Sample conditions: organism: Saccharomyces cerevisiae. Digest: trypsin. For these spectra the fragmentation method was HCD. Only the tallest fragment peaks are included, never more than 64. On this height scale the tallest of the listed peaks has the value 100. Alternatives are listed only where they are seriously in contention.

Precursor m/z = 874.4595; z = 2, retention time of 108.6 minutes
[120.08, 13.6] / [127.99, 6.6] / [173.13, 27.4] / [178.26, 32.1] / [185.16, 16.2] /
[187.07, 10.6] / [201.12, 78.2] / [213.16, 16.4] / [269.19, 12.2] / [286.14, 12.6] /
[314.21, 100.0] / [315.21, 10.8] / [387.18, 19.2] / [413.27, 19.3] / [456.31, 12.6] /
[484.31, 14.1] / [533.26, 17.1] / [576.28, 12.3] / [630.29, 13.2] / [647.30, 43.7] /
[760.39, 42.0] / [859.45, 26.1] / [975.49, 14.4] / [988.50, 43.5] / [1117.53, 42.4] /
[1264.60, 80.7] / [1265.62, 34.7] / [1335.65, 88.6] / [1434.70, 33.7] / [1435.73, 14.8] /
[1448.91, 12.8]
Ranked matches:
- SLLVAFEEVINQEEK | 99%
Modified residues: none | Formula: C78H126N18O27 | Monoisotopic mass: 1746.9040 Da | Error: +0.3 ppm | Cleavages seen: 10 of 14 | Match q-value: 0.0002 | Measured neutral mass: 1746.904 Da | Order taken from the database: S1-L2, Q12-K15
Fragment ions:
[120.08, 13.6] (F immonium) / [127.99, 6.6] (none) / [173.13, 27.4] (a2) / [178.26, 32.1] (none) / [185.16, 16.2] (internal LV-28) /
[187.07, 10.6] (none) / [201.12, 78.2] (b2) / [213.16, 16.4] (internal LV) / [269.19, 12.2] (none) / [286.14, 12.6] (none) /
[314.21, 100.0] (b3) / [315.21, 10.8] (none) / [387.18, 19.2] (y3-18) / [413.27, 19.3] (b4) / [456.31, 12.6] (none) /
[484.31, 14.1] (b5) / [533.26, 17.1] (y4) / [576.28, 12.3] (none) / [630.29, 13.2] (y5-17) / [647.30, 43.7] (y5) /
[760.39, 42.0] (y6) / [859.45, 26.1] (y7) / [975.49, 14.4] (none) / [988.50, 43.5] (y8) / [1117.53, 42.4] (y9) /
[1264.60, 80.7] (y10) / [1265.62, 34.7] (none) / [1335.65, 88.6] (y11) / [1434.70, 33.7] (y12) / [1435.73, 14.8] (none) /
[1448.91, 12.8] (none)